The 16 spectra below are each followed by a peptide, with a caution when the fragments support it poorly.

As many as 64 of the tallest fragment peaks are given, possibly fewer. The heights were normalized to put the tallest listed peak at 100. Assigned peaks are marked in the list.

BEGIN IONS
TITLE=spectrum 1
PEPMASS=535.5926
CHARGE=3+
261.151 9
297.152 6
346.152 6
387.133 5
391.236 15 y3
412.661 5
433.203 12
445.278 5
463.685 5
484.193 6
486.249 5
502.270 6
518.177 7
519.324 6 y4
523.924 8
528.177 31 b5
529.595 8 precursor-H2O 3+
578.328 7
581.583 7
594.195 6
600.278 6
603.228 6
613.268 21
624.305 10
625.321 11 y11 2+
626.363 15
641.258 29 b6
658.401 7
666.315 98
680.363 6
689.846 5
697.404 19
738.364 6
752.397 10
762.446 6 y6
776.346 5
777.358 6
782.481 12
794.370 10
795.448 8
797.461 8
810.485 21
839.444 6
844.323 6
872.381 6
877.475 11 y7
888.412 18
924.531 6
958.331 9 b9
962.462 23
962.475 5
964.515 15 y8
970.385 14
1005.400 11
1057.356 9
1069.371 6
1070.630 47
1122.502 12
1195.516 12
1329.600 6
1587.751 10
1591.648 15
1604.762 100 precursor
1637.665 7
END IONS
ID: M[+15.9949]PE[-18.0106]DGLSDDKKPFK, probability 55%; MP[+15.9949]E[-18.0106]DGLSDDKKPFK, probability 15%; M[+15.9949]PED[-18.0106]GLSDDKKPFK, probability 10%
Localization is not certain.
Precursor neutral mass: 1603.756 Da

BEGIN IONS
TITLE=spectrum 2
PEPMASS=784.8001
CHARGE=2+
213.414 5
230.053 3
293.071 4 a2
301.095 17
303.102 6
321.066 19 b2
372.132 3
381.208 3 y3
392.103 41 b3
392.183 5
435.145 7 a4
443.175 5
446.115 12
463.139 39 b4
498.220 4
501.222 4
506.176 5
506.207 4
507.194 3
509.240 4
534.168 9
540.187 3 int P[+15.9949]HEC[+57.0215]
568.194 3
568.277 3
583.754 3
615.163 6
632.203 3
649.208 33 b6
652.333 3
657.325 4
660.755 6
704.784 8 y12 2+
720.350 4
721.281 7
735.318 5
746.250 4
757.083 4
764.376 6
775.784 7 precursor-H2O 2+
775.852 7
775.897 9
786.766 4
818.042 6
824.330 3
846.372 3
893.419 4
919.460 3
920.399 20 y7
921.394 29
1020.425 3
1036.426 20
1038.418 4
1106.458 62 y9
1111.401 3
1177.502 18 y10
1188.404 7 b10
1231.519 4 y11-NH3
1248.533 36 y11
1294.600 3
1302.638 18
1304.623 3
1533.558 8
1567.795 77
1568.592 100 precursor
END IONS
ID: C[+57.0215]C[+57.0215]AAADP[+15.9949]HEC[+57.0215]YAK, probability 45%; C[+57.0215]C[+57.0215]AAADPH[+15.9949]EC[+57.0215]YAK, probability 30%
Localization is not certain.
Precursor neutral mass: 1567.586 Da

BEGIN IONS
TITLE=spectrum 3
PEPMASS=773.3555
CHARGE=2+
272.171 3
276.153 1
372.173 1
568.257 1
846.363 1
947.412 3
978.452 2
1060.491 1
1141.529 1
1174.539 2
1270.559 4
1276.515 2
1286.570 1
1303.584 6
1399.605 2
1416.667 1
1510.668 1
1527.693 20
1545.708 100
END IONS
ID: unknown
Precursor neutral mass: 1544.696 Da

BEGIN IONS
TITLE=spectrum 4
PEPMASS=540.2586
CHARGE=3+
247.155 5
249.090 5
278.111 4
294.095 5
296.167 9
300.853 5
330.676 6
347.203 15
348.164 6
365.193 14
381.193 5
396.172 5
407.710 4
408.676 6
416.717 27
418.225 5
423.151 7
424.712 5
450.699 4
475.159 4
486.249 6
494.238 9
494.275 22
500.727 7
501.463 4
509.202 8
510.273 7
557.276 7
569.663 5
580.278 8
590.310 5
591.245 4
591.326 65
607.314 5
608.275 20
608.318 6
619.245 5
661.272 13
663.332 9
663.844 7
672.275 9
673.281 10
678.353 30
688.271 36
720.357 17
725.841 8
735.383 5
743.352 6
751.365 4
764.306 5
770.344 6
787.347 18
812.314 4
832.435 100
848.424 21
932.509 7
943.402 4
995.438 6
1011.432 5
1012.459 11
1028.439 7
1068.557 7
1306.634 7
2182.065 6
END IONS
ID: unassigned
Precursor neutral mass: 1617.754 Da

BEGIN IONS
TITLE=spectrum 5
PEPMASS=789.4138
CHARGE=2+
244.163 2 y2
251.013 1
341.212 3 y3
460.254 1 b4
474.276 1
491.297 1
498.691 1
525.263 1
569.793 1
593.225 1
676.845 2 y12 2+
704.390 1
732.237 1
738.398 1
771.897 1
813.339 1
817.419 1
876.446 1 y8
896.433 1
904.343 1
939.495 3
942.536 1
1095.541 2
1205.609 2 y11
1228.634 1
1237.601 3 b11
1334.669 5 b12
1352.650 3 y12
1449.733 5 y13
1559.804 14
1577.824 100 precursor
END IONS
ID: KPFSIEDVEVAPPK with a sodium ion in place of a proton (+21.982 Da); the site is not settled, probability 90%
Precursor neutral mass: 1576.813 Da

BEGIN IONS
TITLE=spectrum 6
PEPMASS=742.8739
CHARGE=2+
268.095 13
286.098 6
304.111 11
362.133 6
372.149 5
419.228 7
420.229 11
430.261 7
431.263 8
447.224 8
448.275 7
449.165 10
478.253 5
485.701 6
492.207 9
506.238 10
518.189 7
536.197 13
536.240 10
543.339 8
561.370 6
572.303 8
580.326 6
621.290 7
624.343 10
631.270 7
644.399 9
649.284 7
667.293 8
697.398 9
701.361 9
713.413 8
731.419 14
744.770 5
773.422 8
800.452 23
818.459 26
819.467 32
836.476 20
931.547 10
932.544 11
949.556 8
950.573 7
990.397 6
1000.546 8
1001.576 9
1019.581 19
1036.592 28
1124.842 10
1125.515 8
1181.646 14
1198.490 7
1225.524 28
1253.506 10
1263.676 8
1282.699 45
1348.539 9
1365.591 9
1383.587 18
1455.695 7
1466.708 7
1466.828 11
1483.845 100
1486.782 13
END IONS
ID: no peptide assigned
Precursor neutral mass: 1483.733 Da

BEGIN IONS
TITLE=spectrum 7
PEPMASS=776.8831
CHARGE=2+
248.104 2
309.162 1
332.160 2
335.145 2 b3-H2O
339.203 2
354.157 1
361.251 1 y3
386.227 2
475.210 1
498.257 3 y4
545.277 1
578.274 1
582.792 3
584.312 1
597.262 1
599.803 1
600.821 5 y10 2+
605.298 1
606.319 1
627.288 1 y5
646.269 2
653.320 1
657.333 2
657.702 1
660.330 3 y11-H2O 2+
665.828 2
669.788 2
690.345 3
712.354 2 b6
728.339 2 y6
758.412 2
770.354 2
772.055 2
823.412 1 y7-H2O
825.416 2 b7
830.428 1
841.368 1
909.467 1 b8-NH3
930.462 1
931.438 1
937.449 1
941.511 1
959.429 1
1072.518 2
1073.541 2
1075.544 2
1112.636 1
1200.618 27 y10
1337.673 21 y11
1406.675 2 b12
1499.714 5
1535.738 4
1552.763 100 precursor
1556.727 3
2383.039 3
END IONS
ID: SQHPYVLTEDTLK with a sodium ion in place of a proton (+21.982 Da); the site is not settled, probability 90%
Precursor neutral mass: 1551.752 Da

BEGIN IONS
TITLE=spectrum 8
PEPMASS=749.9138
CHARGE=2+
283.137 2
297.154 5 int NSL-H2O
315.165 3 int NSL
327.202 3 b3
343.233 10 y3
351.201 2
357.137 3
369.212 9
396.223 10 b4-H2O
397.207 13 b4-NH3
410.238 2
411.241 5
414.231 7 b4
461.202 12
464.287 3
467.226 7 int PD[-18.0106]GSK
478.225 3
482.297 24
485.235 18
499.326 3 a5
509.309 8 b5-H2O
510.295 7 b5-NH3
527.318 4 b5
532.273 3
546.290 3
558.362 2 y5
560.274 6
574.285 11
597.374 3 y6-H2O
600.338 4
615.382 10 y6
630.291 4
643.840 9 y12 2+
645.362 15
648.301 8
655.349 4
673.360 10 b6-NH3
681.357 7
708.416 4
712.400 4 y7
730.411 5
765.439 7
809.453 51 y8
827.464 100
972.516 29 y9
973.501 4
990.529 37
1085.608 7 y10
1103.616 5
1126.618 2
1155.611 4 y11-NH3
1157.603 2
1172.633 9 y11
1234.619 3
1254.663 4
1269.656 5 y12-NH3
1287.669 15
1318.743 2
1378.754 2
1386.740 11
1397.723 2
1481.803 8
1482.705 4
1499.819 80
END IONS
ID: LVNSLYPD[-18.0106]GSKPVK, probability 40%; LVNS[-18.0106]LYPDGSKPVK, probability 35%
Localization is not certain.
Precursor neutral mass: 1497.813 Da

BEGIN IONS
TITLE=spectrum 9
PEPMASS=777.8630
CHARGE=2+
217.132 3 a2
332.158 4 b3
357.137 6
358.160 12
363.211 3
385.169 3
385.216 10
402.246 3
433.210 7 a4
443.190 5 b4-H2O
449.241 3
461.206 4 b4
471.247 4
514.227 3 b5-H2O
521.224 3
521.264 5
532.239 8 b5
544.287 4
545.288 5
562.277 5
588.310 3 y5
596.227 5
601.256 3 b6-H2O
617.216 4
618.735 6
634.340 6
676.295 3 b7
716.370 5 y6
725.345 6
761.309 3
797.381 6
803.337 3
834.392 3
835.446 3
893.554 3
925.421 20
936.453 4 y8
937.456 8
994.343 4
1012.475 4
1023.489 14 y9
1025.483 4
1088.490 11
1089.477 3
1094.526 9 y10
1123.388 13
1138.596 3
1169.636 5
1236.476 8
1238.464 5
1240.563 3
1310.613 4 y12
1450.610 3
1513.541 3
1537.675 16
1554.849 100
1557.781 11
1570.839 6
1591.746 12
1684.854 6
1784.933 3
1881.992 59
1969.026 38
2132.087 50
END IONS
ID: [+26.0157]-FASEASGYQDNIAR, probability 40%
Precursor neutral mass: 1553.711 Da

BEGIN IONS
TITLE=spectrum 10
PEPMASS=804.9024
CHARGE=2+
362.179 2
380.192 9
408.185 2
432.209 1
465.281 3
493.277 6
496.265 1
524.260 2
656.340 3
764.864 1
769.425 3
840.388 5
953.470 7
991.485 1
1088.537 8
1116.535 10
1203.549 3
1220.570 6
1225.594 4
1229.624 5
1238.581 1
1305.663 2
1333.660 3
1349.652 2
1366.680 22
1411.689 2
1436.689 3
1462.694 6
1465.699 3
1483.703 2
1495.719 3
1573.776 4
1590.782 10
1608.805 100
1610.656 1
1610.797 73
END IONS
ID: not identified
Precursor neutral mass: 1607.790 Da

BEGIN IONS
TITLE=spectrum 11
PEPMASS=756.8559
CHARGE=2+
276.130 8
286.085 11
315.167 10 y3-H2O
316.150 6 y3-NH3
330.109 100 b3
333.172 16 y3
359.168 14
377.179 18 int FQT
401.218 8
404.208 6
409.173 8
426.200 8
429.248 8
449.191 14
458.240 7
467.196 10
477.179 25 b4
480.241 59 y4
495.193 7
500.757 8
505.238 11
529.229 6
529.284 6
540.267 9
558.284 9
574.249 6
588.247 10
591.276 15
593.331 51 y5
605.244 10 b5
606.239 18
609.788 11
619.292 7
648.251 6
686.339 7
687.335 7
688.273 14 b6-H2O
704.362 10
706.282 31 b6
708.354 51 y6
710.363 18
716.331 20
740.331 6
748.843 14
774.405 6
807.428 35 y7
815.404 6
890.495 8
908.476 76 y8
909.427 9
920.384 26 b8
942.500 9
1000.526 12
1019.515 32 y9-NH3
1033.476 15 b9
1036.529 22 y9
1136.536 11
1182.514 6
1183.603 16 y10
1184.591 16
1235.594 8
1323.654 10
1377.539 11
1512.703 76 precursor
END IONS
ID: TD[-18.0106]MFQTVDLFEGK, probability 45%; T[-18.0106]DMFQTVDLFEGK, probability 40%
Localization is not certain.
Precursor neutral mass: 1511.697 Da

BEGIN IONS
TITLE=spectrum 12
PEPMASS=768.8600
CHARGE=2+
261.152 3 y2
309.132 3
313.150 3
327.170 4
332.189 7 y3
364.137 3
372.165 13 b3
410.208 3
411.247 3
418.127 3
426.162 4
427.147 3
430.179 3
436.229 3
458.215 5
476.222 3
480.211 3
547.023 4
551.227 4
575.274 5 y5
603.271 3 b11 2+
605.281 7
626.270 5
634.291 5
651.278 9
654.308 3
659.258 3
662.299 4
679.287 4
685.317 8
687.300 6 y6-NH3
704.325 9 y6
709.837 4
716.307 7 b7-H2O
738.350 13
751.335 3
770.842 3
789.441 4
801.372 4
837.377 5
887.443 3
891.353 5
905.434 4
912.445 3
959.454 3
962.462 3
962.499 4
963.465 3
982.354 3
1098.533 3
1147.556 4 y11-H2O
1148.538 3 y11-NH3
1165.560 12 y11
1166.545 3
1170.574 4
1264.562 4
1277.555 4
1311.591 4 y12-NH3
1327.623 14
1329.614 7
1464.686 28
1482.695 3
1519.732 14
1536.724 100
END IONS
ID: AHYGGFTVQ[+0.9840]NEANK, probability 35%
Precursor neutral mass: 1535.705 Da

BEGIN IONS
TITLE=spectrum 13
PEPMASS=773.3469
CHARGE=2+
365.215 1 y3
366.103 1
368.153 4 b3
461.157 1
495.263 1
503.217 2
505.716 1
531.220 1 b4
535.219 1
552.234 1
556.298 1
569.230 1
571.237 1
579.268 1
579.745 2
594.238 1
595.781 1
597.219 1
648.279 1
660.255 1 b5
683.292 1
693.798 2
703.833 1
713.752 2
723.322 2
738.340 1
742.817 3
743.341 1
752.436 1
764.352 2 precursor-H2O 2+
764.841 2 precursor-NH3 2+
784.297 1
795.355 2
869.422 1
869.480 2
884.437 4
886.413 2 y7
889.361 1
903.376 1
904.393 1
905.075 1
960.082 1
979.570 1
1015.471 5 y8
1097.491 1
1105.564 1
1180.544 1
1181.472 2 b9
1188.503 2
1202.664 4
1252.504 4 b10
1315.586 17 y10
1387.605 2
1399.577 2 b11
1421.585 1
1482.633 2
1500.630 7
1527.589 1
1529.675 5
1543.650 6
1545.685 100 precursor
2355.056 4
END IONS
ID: TEHYEEQIEAFK with a sodium ion in place of a proton (+21.982 Da) (unlocalised), probability 90%
Precursor neutral mass: 1544.679 Da

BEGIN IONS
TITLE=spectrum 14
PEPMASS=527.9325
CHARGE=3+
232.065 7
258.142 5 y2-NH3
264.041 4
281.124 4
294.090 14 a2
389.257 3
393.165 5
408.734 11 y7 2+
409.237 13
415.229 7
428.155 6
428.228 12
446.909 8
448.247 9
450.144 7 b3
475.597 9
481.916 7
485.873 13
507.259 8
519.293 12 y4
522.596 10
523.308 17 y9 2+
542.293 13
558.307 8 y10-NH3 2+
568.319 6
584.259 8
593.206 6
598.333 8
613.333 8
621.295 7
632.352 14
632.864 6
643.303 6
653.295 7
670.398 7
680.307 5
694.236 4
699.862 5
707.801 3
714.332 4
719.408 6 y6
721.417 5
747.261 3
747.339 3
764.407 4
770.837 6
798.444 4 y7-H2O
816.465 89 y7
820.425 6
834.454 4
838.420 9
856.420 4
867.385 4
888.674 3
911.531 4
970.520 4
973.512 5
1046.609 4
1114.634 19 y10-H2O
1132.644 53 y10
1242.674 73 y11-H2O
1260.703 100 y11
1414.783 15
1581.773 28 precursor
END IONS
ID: C[+119.0041]VQSTKPSLMIQK, probability 85%
Precursor mass error: +2.0 ppm; Intensity explained: 58%; Precursor neutral mass: 1580.776 Da; Residues the ladder does not order: C1-V2, T5-K6, S8-L9, M10-K13

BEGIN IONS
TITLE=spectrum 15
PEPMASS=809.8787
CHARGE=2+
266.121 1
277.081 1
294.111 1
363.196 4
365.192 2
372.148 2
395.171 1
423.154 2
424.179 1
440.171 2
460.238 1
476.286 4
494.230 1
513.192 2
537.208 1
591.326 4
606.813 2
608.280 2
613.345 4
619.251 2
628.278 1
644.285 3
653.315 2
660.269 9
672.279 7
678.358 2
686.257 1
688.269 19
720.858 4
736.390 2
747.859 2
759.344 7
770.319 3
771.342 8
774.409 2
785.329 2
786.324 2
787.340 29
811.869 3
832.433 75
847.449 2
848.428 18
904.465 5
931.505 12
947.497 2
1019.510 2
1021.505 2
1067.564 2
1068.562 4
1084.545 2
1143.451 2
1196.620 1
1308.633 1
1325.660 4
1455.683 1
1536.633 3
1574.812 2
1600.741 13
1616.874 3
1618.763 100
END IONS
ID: not identified
Precursor neutral mass: 1617.743 Da

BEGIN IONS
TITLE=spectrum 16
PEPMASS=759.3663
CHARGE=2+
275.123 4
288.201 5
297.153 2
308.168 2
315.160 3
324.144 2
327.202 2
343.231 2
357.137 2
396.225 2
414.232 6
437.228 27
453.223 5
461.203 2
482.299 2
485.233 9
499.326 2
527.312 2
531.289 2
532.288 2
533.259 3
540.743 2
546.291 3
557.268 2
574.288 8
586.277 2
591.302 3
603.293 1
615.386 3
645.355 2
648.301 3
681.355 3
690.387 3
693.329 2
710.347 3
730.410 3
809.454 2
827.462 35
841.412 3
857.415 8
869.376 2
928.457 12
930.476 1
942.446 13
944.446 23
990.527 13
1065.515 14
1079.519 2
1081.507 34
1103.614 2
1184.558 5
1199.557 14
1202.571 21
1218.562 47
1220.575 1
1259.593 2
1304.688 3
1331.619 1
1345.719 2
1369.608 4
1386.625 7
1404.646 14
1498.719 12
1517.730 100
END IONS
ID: unknown
Precursor neutral mass: 1516.718 Da

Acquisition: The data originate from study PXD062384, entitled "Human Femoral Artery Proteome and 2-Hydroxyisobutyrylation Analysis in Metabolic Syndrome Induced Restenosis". The sample was obtained from Homo sapiens. The study examines how metabolic syndrome relates to restenosis after stenting in peripheral arterial disease, profiling the proteome and lysine 2-hydroxyisobutyrylation (Khib) in human femoral artery tissue. Whole-proteome and Khib-modified peptide analyses were performed on restenotic vessels from patients with and without metabolic syndrome. The protease here was trypsin. Data were collected on timsTOF Pro. Fragments with a clear isotope pattern were recalculated as singly charged ions.